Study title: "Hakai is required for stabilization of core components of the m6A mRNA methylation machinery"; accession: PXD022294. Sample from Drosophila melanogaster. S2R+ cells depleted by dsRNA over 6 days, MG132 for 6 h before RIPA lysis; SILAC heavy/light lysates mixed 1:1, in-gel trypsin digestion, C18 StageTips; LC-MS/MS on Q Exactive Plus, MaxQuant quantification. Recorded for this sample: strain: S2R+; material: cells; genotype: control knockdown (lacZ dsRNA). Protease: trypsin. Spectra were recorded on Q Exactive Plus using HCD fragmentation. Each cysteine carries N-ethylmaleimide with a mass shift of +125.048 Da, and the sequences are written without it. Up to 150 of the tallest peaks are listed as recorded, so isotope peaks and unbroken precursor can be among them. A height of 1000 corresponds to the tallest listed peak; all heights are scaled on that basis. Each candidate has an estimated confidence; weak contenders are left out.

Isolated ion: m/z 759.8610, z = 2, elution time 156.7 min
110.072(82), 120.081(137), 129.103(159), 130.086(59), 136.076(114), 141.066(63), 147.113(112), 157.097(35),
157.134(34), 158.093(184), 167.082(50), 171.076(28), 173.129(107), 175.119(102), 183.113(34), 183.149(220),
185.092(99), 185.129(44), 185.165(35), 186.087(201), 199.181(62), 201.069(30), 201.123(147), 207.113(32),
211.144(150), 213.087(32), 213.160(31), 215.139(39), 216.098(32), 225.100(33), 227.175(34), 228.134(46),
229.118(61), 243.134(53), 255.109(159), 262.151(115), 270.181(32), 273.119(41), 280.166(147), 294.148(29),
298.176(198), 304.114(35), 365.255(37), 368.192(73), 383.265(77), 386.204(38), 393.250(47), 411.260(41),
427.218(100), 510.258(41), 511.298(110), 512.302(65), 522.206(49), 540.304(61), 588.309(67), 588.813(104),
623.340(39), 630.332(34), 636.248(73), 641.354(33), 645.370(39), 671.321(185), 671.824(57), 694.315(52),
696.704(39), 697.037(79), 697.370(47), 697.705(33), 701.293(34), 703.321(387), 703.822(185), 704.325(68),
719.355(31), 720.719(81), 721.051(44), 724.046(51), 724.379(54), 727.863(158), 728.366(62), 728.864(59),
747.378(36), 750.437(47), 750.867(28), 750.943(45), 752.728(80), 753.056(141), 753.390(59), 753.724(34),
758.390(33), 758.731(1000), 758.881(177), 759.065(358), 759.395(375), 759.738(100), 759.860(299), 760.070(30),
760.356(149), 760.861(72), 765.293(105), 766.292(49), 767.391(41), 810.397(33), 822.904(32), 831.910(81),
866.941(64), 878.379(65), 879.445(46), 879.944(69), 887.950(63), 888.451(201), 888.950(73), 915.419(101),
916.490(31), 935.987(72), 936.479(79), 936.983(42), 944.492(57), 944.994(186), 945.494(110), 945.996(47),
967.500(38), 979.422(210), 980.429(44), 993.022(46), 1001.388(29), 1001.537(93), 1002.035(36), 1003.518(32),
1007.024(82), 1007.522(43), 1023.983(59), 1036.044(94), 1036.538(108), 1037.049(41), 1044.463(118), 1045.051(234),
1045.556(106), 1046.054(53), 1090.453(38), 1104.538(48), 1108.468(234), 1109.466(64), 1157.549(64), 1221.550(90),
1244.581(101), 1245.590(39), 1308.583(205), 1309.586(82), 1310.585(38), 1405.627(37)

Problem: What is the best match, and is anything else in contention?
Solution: LPSIETIENCM[+15.9949]K
How sure: 99%

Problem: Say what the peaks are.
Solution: 147.113 (y1), 294.148 (y2), 522.206 (y3), 636.248 (y4), 765.293 (y5), 878.379 (y6), 979.422 (y7), 1108.468 (y8), 1221.550 (y9), 1308.583 (y10), 1405.627 (y11), 703.321 (y11++), 211.144 (b2), 298.176 (b3), 411.260 (b4), 540.304 (b5), 641.354 (b6), 129.103 (y1-H2O), 130.086 (y1-NH3), 701.293 (y5-CH4SO), 915.419 (y7-CH4SO), 1044.463 (y8-CH4SO), 1090.453 (y8-H2O), 1157.549 (y9-CH4SO), 1244.581 (y10-CH4SO), 671.321 (y11-CH4SO++), 694.315 (y11-H2O++), 280.166 (b3-H2O), 393.250 (b4-H2O), 623.340 (b6-H2O), 183.149 (a2), 270.181 (a3), 383.265 (a4), 727.863 (p-CH4SO++), 759.860 (p++), 427.218 (internal PSIE), 671.824 (y11-CH4SO++ M+1), 703.822 (y11++ M+1), 704.325 (y11++ M+2), 728.366 (p-CH4SO++ M+1), 728.864 (p-CH4SO++ M+2), 760.356 (p++ M+1), 760.861 (p++ M+2), 766.292 (y5 M+1), 980.429 (y7 M+1), 1109.466 (y8 M+1), 1245.590 (y10-CH4SO M+1), 1309.586 (y10 M+1), 1310.585 (y10 M+2)

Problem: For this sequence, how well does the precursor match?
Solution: The error is -2.1 ppm, given a calculated m/z of 759.8626.

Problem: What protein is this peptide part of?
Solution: RE14391p (Sec63, Q9VS57), residues 358 to 369.

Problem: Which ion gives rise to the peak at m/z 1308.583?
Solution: Ion y10 is the peak at m/z 1308.583: the last 10 residues (SIETIENCMK), charge 1+.

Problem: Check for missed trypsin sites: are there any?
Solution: Zero missed sites.